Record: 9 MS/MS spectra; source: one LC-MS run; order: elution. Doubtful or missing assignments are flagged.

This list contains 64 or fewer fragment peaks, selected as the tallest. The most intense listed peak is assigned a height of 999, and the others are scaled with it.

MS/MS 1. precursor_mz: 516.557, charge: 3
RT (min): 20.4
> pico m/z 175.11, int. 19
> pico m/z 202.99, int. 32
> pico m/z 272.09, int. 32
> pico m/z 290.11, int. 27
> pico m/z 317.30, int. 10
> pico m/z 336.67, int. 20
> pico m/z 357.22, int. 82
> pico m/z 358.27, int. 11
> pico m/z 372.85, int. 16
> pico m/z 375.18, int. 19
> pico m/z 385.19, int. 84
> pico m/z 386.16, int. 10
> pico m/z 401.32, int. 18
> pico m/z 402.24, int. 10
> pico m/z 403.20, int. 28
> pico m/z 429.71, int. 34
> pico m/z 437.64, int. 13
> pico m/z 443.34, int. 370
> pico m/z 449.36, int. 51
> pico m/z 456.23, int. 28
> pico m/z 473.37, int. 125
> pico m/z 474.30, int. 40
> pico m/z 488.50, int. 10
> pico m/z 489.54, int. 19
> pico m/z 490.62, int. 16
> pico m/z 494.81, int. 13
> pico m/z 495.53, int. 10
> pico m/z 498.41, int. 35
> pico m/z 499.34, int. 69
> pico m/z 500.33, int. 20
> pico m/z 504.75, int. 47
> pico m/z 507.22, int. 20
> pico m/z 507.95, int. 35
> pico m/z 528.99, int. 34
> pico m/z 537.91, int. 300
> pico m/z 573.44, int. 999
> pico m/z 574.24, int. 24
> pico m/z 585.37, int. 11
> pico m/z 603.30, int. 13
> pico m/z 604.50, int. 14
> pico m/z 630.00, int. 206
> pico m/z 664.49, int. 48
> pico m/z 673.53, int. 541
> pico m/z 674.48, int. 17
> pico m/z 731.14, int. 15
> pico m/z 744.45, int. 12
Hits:
  SDSLAESNPM(ox)MGHR: medium, 75%
  SDSLAESNPMM(ox)GHR: very low, 20%
Too few site-determining ions to place the modification firmly.
Labelled peaks for the leading candidate: y10^2 at 573.44, y12^2 at 673.53, y9^2 at 537.91, y11^2 at 630.00, y8^2 at 473.37, b4-H2O at 385.19, y12^3 at 449.36, y12-H2O^2 at 664.49, y7^2 at 429.71, b2 at 202.99, b3-H2O at 272.09, b4 at 403.20, b5-H2O at 456.23, b3 at 290.11, b7-H2O^2 at 336.67, b4-H2O M+1 at 386.16

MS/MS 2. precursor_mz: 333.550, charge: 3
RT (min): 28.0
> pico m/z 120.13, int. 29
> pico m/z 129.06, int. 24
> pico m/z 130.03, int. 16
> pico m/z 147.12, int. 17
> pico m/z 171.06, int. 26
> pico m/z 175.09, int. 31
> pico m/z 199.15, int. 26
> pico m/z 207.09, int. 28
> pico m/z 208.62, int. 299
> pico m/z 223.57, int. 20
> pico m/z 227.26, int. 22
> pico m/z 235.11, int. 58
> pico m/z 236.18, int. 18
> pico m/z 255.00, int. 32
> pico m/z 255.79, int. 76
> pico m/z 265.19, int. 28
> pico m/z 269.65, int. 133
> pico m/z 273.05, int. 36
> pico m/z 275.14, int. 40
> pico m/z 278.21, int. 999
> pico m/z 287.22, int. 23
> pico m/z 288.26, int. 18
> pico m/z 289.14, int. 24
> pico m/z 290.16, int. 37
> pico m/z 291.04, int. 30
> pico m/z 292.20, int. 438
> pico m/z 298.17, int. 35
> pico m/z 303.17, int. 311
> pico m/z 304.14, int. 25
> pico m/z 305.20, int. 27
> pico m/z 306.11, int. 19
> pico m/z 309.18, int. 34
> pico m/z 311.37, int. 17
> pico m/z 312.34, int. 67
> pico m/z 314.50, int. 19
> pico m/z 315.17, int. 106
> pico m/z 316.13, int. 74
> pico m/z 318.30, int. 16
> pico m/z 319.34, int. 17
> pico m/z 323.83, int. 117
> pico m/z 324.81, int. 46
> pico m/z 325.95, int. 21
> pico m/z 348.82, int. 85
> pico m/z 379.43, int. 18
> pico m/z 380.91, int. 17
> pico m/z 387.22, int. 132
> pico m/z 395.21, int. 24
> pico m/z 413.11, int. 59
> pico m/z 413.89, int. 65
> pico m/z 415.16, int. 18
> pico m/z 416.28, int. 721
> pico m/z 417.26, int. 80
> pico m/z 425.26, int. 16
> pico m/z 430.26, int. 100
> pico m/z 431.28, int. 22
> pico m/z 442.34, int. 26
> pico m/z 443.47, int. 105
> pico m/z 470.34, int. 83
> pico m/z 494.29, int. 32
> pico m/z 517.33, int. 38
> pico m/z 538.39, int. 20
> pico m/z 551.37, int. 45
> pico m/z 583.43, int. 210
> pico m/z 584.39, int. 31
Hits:
  IKDLIIQR: high, 98%
Elemental formula: C45H83N13O12; Cleavages seen: 5 of 7
Labelled peaks: y3 at 416.28, b5^2 at 292.20, y2 at 303.17, y3^2 at 208.62, b5 at 583.43, y7^2 at 443.47, b6^2 at 348.82, b4 at 470.34, y3 M+1 at 417.26, b5 M+1 at 584.39, y1 at 175.09

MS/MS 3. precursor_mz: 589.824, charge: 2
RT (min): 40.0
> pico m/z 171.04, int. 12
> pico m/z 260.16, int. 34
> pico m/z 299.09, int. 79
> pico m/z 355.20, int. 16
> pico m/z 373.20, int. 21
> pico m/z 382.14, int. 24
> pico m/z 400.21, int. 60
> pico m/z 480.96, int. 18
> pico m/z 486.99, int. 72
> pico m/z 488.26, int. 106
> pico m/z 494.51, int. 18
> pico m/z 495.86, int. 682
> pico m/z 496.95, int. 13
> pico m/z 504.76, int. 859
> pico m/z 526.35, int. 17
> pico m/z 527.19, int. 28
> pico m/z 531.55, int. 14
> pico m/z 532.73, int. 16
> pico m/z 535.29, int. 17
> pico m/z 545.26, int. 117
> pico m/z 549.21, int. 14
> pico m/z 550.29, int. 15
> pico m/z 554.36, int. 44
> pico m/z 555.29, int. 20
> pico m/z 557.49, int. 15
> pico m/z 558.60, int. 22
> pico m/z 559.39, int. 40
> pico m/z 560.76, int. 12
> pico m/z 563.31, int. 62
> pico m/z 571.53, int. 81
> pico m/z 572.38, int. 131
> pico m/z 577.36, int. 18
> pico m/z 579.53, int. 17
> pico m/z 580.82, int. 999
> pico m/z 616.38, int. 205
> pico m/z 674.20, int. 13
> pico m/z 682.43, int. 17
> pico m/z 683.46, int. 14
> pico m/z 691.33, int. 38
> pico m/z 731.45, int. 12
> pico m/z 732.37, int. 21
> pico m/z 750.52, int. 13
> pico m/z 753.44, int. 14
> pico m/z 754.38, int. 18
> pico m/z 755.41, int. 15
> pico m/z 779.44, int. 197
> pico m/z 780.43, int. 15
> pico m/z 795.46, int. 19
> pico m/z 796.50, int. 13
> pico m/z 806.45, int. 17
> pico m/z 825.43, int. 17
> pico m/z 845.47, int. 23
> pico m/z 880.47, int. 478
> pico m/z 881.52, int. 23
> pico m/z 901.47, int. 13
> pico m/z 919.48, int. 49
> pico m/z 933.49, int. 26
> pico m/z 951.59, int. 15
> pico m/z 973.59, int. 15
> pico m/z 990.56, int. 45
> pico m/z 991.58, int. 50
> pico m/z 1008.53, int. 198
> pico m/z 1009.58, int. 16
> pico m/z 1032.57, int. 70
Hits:
  AVQTYQDILK: high, 99%
Elemental formula: C53H87N13O17; Cleavages seen: 9 of 9
Labelled peaks: parent-H2O^2 at 580.82, y8^2 at 504.76, y8-H2O^2 at 495.86, y7 at 880.47, y5 at 616.38, y8 at 1008.53, y6 at 779.44, b5-H2O at 545.26, y4 at 488.26, b3 at 299.09, b9 at 1032.57, b5 at 563.31, b4 at 400.21, y8-NH3 at 991.58, b8 at 919.48, y8-H2O at 990.56, y9^2 at 554.36, b6 at 691.33, y2 at 260.16, b4-H2O at 382.14, y7 M+1 at 881.52, y3 at 373.20, y8 M+1 at 1009.58, y6 M+1 at 780.43

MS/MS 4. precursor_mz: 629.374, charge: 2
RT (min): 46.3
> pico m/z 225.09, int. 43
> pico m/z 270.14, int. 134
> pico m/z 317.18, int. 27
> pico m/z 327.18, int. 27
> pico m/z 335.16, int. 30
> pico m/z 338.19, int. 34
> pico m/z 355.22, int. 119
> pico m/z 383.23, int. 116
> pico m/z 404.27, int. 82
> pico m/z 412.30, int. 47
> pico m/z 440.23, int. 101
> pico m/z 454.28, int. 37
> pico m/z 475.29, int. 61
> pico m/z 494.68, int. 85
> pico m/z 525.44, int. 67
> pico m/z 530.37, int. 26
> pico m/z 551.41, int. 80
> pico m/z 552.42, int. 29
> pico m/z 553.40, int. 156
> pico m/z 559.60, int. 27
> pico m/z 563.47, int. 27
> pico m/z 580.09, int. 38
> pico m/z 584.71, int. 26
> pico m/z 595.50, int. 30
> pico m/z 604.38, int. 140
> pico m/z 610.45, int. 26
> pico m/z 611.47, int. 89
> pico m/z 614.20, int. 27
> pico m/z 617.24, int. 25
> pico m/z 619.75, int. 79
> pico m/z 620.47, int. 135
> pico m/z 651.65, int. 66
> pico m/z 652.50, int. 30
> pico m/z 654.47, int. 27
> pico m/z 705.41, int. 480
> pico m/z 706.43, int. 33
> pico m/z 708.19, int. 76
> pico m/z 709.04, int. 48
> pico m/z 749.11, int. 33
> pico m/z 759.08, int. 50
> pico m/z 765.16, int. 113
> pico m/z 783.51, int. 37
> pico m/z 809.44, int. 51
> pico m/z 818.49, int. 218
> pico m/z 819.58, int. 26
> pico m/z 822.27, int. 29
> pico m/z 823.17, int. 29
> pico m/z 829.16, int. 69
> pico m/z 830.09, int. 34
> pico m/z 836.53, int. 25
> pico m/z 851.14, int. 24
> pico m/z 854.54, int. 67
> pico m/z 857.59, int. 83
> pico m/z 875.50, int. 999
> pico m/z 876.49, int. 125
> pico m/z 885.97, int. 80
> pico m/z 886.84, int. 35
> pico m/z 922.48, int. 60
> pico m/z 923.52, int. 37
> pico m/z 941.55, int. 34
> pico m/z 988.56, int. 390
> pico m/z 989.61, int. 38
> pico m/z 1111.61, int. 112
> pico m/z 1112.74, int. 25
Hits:
  VGIIGITEASAVK: high, 99%
Elemental formula: C56H100N14O18; Cleavages seen: 10 of 12
Labelled peaks: y9 at 875.50, y7 at 705.41, y10 at 988.56, y8 at 818.49, b6 at 553.40, y6 at 604.38, parent-H2O^2 at 620.47, b3 at 270.14, y9 M+1 at 876.49, a4 at 355.22, b4 at 383.23, b12 at 1111.61, b5 at 440.23, y10^2 at 494.68, y9-H2O at 857.59, y4 at 404.27, y11^2 at 551.41, b9 at 854.54, a6 at 525.44, y5 at 475.29, a5 at 412.30, y10 M+1 at 989.61, b8 at 783.51, b10 at 941.55, y7 M+1 at 706.43, b7 at 654.47, y3 at 317.18, y8 M+1 at 819.58, b12 M+1 at 1112.74, b9-H2O at 836.53

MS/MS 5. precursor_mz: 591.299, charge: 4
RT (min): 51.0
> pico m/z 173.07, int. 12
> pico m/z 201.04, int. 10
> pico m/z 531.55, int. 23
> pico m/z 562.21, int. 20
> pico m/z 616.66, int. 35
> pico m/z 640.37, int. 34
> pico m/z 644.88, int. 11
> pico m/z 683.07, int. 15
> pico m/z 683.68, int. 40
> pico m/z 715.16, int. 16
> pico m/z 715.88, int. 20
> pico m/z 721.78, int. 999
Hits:
  SIDEAYHEEGGIAILHGNLAPR: fairly high, 90%
Elemental formula: C103H160N30O34; Cleavages seen: 4 of 21
Labelled peaks: y20^3 at 721.78, y18^3 at 640.37, y10^2 at 531.55, y16^3 at 562.21

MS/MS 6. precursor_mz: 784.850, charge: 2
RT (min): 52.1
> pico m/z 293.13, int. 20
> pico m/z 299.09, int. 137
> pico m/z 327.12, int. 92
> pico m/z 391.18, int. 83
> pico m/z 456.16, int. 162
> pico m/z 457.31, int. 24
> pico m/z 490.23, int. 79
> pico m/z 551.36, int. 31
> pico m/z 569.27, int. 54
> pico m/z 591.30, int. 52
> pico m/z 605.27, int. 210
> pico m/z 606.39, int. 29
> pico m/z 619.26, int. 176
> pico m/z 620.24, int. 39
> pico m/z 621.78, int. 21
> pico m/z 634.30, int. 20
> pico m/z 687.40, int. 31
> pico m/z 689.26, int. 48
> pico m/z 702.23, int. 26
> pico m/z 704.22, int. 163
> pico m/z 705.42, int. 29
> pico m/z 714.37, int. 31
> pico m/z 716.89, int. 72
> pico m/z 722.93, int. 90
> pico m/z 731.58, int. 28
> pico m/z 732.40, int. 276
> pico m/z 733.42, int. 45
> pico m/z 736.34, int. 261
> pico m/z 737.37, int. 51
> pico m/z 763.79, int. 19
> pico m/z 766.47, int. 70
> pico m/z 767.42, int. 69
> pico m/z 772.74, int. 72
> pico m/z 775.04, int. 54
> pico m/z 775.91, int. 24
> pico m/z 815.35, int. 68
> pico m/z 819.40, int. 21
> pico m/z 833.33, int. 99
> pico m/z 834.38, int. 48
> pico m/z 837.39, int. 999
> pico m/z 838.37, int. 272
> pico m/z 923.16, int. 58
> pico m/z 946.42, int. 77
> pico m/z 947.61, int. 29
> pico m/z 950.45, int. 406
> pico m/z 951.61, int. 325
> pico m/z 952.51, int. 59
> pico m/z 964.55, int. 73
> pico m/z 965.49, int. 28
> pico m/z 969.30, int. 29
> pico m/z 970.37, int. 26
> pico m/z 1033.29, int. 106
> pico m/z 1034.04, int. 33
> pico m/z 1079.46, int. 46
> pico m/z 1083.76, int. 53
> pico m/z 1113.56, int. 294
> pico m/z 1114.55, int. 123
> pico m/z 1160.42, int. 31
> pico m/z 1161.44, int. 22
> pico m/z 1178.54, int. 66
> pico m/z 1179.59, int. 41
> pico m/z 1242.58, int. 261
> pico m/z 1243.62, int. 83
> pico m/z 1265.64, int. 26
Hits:
  YYEYITMDVSER: high, 99%
Elemental formula: C70H101N15O24S; Cleavages seen: 9 of 11
Labelled peaks: y7 at 837.39, y8 at 950.45, y9 at 1113.56, b5 at 732.40, y7 M+1 at 838.37, y6 at 736.34, y10 at 1242.58, y5 at 605.27, b4 at 619.26, a5 at 704.22, b3 at 456.16, a2 at 299.09, y9 M+1 at 1114.55, b6 at 833.33, b2 at 327.12, y10 M+1 at 1243.62, y3 at 391.18, y4 at 490.23, b7-H2O at 946.42, b7 at 964.55, b6-H2O at 815.35, b9 at 1178.54, a4 at 591.30, y6 M+1 at 737.37, b6 M+1 at 834.38, b8 at 1079.46, b5 M+1 at 733.42, b9 M+1 at 1179.59, b4 M+1 at 620.24, b9-H2O at 1160.42, b5-H2O at 714.37, b7-H2O M+1 at 947.61, y5 M+1 at 606.39, b7 M+1 at 965.49, b10 at 1265.64, b3 M+1 at 457.31, b9-H2O M+1 at 1161.44, y7-H2O at 819.40, y10^2 at 621.78

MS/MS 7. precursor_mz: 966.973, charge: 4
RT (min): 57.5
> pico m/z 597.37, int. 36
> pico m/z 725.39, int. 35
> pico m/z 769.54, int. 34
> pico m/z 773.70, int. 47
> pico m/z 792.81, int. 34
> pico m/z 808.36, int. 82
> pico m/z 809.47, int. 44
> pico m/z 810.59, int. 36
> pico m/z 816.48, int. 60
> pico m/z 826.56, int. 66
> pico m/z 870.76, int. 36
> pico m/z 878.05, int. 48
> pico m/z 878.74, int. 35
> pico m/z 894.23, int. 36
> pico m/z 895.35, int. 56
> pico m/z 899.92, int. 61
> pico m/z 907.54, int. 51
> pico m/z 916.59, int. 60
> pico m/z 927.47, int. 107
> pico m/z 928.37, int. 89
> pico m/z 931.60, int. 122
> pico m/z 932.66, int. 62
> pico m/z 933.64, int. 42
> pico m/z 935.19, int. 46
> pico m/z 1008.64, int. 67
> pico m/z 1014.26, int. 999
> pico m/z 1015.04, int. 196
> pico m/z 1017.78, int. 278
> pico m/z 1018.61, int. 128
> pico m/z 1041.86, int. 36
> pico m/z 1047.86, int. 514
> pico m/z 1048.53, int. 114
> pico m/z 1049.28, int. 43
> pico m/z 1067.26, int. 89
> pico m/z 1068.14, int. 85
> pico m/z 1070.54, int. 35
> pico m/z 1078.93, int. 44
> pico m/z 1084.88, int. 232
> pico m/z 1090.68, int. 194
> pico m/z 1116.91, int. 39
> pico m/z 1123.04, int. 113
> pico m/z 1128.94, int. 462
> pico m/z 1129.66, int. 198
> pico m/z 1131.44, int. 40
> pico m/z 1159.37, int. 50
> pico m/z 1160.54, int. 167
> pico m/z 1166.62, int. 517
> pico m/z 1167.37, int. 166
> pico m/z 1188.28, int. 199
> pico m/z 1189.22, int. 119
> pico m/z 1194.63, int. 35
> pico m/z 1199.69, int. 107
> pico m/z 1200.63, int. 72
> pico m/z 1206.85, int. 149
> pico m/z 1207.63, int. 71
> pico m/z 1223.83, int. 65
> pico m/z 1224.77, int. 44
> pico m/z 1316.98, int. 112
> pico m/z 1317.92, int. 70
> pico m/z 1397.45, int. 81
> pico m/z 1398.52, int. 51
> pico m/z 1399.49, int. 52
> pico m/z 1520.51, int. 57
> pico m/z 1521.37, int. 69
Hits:
  VGIVLDQTPFYGEAGGQVGDTGEIRNEGVHGYVSDTK: fairly high, 90%
Elemental formula: C168H258N46O59; Cleavages seen: 14 of 36
Labelled peaks: y29^3 at 1014.26, y33^3 at 1166.62, y30^3 at 1047.86, y32^3 at 1128.94, y19^2 at 1017.78, y23^2 at 1188.28, b35^3 at 1206.85, y17^2 at 931.60, y26^2 at 1316.98, y20^2 at 1067.26, b8-H2O at 808.36, b8 at 826.56, y24^2 at 1223.83, b18^2 at 916.59, b6 at 597.37, b7 at 725.39, b10 at 1070.54, y7 at 769.54

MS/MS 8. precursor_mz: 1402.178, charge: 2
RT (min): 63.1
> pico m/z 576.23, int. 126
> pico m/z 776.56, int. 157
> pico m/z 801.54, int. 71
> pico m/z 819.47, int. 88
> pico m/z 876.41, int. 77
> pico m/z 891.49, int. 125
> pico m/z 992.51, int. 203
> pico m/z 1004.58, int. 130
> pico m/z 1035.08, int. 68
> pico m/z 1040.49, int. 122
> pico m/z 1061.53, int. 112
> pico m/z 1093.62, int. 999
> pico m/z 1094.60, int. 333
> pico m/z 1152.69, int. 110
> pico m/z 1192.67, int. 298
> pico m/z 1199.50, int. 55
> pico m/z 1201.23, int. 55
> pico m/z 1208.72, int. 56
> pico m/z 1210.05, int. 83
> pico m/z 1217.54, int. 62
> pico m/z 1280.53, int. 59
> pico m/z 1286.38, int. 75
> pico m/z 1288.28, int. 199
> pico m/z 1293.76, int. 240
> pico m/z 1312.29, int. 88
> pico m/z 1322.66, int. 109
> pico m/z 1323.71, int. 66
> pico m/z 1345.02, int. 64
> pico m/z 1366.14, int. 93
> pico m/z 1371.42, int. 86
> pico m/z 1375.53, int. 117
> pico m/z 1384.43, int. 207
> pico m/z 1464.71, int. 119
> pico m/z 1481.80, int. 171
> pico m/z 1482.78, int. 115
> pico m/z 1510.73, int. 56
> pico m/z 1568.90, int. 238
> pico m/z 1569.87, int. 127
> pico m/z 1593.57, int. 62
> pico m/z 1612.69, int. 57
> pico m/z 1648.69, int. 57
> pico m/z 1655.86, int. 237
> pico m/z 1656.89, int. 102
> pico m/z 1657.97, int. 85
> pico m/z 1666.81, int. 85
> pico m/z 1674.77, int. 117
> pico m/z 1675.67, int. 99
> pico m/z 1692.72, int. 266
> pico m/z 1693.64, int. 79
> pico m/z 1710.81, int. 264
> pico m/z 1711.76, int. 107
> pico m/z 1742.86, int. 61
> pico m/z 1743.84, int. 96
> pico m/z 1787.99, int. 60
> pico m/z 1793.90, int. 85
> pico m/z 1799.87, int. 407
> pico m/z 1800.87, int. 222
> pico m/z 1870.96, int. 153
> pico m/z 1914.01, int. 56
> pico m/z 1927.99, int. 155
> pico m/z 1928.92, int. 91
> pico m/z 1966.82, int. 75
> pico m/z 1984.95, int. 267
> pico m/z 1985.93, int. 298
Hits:
  DIGVDFATGGAGSSSSTTVTTDSITQSLK: high, 99%
Elemental formula: C116H191N31O49; Cleavages seen: 19 of 28
Labelled peaks: y10 at 1093.62, y18 at 1799.87, y10 M+1 at 1094.60, y11 at 1192.67, y21 M+1 at 1985.93, y21 at 1984.95, b19-H2O at 1692.72, b19 at 1710.81, y12 at 1293.76, y15 at 1568.90, y16 at 1655.86, y18 M+1 at 1800.87, y9 at 992.51, y27^2 at 1288.28, y14 at 1481.80, y7 at 776.56, y20 at 1927.99, y19 at 1870.96, b11 at 1004.58, y15 M+1 at 1569.87, y5 at 576.23, y8 at 891.49, y14-NH3 at 1464.71, y14 M+1 at 1482.78, b12 at 1061.53, y24^2 at 1152.69, b15 at 1322.66, b19 M+1 at 1711.76, y16 M+1 at 1656.89, y20 M+1 at 1928.92, b8 at 819.47, b20-H2O at 1793.90, y25^2 at 1210.05, b19-H2O M+1 at 1693.64, b9 at 876.41, b8-H2O at 801.54, b15 M+1 at 1323.71, y28^2 at 1345.02, b14-H2O at 1217.54, y17 at 1742.86, b17 at 1510.73, y25-H2O^2 at 1201.23

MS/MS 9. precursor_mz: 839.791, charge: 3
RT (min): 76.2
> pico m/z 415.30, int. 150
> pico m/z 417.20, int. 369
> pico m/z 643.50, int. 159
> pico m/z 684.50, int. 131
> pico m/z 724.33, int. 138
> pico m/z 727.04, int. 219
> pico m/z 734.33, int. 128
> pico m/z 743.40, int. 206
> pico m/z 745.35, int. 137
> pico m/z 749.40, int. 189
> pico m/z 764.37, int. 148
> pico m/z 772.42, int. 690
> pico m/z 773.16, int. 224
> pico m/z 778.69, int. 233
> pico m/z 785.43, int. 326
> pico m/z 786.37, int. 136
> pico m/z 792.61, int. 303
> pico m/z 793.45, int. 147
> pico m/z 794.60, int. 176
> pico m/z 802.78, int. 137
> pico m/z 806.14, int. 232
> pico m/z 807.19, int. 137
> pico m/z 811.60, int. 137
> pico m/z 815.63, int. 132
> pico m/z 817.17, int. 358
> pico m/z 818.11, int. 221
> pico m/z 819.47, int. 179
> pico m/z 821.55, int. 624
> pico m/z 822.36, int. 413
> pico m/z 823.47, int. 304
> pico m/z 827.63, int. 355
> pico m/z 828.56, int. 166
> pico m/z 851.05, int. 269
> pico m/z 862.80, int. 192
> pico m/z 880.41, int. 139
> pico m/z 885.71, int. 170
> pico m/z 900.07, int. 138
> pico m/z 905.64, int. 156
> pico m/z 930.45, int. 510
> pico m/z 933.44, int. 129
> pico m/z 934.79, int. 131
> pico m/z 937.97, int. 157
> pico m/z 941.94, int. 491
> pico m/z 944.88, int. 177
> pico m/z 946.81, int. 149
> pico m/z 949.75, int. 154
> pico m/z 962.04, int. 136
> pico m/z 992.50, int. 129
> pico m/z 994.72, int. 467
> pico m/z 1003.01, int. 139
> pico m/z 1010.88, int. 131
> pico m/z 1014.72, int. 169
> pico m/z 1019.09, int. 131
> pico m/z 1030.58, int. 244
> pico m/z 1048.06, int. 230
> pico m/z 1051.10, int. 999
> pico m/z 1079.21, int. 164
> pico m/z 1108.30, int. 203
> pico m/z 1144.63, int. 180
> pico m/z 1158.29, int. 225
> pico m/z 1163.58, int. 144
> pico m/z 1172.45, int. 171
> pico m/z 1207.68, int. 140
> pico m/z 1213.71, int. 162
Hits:
  LVNMGVEPFLITSSVIC(pam)LINQR: fairly high, 90%
Elemental formula: C112H189N29O32S2; Cleavages seen: 9 of 21
Labelled peaks: b19^2 at 1051.10, y7 at 930.45, b18^2 at 994.72, y3 at 417.20, y6 at 817.17, b15-H2O^2 at 785.43, b16^2 at 851.05, y18^2 at 1030.58, y6 M+1 at 818.11, b7 at 743.40, b20^2 at 1108.30, b15^2 at 794.60, b11 at 1213.71, y5 at 643.50, b17^2 at 937.97

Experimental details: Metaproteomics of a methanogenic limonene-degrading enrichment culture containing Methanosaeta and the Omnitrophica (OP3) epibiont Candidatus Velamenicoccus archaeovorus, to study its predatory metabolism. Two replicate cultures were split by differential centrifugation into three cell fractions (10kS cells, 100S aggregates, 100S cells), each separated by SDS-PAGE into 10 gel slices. Recorded for this sample: run type: fraction series; organism: Methanosaeta and Candidatus Velamenicoccus archaeovorus (enrichment culture); material: cells; medium: methanogenic medium with limonene as carbon source; extract: 10 000 S pellet (10kS cells); fraction: gel slice 04. Digestion: trypsin. Spectra were recorded on LTQ Orbitrap Velos using CID fragmentation. Fragment masses are of low resolution, good to about 0.5 m/z.